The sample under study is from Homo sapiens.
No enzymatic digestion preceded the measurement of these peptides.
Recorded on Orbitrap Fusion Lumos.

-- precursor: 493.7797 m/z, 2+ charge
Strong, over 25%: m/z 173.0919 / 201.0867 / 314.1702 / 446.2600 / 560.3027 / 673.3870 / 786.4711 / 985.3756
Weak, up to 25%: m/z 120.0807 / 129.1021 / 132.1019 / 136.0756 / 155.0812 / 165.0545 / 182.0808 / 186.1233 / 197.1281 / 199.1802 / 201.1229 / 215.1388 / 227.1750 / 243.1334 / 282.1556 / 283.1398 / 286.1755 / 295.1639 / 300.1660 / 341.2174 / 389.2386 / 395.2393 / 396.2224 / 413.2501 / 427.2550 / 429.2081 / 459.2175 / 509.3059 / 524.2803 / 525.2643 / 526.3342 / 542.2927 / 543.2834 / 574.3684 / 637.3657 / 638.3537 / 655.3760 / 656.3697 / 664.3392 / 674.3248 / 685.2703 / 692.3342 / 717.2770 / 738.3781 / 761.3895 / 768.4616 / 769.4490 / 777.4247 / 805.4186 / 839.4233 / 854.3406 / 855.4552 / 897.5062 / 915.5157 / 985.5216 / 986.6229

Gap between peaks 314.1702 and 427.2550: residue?
The two peaks differ by 113.0848; this matches leucine or isoleucine (L/I), residue mass 113.0841.

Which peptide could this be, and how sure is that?
AEILNGKEI 0.99

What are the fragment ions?
132.1019 y_1; 173.0919 a_2; 186.1233 int(GK); 199.1802 int(IL-28); 201.0867 b_2; 227.1750 int(IL); 243.1334 y_2-18; 286.1755 a_3; 300.1660 int(NGK); 314.1702 b_3; 341.2174 int(ILN); 389.2386 y_3; 413.2501 int(LNGK); 427.2550 b_4; 429.2081 int(NGKE); 446.2600 y_4; 542.2927 y_5-18; 560.3027 y_5; 655.3760 y_6-18; 673.3870 y_6; 768.4616 y_7-18; 769.4490 y_7-17; 786.4711 y_7; 855.4552 b_8; 897.5062 y_8-18; 915.5157 y_8